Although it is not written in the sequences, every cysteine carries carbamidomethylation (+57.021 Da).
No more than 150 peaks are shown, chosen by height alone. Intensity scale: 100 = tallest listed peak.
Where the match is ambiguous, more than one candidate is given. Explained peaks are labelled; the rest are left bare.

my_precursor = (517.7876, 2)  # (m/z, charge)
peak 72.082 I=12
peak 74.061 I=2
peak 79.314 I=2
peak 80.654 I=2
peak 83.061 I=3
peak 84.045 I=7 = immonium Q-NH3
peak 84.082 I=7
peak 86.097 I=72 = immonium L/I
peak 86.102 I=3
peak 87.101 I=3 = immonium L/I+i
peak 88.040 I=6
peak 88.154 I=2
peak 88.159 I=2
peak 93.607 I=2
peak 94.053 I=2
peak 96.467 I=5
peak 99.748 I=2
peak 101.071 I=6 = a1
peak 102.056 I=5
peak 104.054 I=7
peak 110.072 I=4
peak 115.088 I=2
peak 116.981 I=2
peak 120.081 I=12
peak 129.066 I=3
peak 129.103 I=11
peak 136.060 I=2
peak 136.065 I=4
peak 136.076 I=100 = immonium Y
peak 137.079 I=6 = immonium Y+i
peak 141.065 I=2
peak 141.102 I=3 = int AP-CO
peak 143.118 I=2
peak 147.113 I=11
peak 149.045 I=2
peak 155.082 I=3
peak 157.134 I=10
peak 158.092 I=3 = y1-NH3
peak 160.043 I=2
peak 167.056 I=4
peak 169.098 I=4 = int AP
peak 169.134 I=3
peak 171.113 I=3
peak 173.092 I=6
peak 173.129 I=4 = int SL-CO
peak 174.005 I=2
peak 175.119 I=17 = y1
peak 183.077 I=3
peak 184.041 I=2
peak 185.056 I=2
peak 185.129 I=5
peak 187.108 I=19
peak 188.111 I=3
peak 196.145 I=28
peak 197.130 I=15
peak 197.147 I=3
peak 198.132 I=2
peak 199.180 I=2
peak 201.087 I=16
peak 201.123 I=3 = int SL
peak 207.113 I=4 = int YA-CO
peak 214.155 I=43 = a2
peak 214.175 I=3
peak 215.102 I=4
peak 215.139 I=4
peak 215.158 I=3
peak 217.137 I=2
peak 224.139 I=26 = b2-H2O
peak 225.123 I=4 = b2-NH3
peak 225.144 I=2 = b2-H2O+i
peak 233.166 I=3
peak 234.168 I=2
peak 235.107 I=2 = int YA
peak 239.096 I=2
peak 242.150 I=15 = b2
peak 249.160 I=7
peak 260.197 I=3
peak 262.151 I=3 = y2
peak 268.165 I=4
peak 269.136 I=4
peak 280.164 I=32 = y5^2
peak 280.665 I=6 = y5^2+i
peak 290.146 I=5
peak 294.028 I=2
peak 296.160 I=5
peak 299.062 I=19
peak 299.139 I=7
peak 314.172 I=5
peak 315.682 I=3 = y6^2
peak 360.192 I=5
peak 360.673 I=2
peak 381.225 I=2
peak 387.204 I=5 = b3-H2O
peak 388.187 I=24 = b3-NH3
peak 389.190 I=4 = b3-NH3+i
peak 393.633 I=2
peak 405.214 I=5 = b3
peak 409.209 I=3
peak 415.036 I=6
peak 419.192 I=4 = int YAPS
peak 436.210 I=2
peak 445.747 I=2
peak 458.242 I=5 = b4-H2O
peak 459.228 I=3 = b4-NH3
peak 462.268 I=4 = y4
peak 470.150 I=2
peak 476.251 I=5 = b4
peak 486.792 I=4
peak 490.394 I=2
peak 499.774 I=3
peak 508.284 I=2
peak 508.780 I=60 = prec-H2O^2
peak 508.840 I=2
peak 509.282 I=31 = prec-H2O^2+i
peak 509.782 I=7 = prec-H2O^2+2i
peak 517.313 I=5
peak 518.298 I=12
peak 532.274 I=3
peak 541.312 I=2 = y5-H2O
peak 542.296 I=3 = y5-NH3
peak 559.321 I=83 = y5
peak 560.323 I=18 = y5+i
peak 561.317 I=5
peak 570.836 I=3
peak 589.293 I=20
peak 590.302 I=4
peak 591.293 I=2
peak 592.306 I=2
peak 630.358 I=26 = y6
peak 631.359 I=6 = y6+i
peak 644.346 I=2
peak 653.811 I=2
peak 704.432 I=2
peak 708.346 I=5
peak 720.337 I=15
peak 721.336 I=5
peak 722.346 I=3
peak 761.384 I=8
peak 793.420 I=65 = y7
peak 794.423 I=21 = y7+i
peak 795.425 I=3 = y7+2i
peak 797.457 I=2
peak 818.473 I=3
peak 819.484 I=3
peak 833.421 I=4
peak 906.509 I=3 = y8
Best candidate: QLYAPSLSR - very high
Mass error: +4.8 ppm | Bonds covered: 7 of 8 | From protein: Xpo-1 (WBGene00099075, A0A2A6C0V1) | Position in protein: 448-456 | Organism: Pristionchus pacificus

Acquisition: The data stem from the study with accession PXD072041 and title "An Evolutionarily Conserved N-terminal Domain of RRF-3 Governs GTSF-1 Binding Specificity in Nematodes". Species listed for the study: Caenorhabditis briggsae and Pristionchus pacificus. Protease: trypsin. The measurements used Q Exactive Plus as the mass spectrometer and HCD for fragmentation.